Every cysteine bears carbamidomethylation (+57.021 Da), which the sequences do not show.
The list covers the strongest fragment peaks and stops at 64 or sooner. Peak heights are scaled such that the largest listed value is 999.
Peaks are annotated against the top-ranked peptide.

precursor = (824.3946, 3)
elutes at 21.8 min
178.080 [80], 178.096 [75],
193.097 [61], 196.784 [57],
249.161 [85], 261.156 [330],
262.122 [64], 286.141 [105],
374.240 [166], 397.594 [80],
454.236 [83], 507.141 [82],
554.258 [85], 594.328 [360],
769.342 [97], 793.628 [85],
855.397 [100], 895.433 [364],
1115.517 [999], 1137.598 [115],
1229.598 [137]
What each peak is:
ion	m/z
y3	261.156
b2	262.122
y4	374.240
y6	594.328
y8	895.433
y10	1115.517
Call: FNQGGSVIYNYIGYWDGYLGGK, probability 0.90
PTMs: none
Chemical formula: C117H159N27O33
Error: +1.1 ppm
Matched intensity: 63%
Bonds covered: 6 of 21
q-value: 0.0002
Stretches of unproven order: F1-N2, Q3-I12, G13-Y14, W15-D16, G17-Y18, G20-K22

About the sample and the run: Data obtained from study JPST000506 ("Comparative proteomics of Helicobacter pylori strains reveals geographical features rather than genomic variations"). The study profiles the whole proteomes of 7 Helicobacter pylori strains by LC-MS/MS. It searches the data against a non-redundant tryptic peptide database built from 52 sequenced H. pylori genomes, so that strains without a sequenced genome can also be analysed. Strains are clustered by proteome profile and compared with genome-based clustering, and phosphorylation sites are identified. The proteins were cleaved with trypsin.